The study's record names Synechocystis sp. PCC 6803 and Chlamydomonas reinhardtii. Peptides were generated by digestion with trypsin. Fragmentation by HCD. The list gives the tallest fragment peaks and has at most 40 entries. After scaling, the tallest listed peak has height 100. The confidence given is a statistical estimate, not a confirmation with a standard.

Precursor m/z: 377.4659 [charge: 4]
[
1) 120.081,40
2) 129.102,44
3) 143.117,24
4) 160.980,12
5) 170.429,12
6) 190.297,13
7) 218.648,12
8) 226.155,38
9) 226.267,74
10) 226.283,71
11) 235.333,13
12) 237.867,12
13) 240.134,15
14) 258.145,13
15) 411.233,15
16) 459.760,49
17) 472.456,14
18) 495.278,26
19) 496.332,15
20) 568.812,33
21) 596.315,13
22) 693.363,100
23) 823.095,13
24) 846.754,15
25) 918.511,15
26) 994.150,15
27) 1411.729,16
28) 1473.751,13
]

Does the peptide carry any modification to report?
No, nothing to report.

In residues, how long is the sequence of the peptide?
Its length is 15 residues.

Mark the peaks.
596.315 y6
693.363 y7
411.233 y8(2+)
918.511 y9
459.760 y9(2+)
495.278 y10(2+)
568.812 y11(2+)
258.145 b3
129.102 y1-H2O
240.134 b3-H2O
226.155 int(PK)
120.081 F immonium

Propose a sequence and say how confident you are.
LSGIFAPKPSAGPHK
Match probability: 99%